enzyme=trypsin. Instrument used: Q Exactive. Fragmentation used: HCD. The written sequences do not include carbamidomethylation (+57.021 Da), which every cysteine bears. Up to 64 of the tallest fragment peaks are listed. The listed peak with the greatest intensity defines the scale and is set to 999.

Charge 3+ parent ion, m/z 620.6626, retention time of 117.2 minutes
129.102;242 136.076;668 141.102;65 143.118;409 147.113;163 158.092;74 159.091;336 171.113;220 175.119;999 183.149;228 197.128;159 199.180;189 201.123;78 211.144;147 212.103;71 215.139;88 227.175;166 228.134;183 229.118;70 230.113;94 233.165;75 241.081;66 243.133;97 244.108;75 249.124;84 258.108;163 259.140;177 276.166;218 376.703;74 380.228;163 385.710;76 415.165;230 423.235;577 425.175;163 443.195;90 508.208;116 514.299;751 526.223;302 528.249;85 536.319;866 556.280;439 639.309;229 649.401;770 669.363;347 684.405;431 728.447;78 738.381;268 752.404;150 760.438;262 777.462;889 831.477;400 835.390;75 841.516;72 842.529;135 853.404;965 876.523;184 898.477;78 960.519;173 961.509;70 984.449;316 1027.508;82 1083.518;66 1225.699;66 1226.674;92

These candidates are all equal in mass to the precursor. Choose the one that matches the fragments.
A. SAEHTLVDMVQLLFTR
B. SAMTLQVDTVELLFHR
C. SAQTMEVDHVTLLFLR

Best fit: A
Matched ions (b and y): 14 for A, 1 for B and 1 for C.

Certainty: secure, 99%
Marked peaks: 175.119 -> y1 +R | 276.166 -> y2 +T | 423.235 -> y3 +F | 536.319 -> y4 +L | 649.401 -> y5 +L | 777.462 -> y6 +Q | 876.523 -> y7 +V | 425.175 -> b4 | 526.223 -> b5 +T | 639.309 -> b6 +L | 738.381 -> b7 +V | 853.404 -> b8 +D | 984.449 -> b9 +M | 1083.518 -> b10 +V | 158.092 -> y1-NH3 | 259.140 -> y2-NH3 | 760.438 -> y6-NH3 | 380.228 -> y6-H2O^2 | 508.208 -> b5-H2O | 835.390 -> b8-H2O | 197.128 -> internal-TL-H2O | 199.180 -> internal-LL-CO | 215.139 -> internal-TL | 227.175 -> internal-LL | 228.134 -> internal-VQ | 249.124 -> internal-FT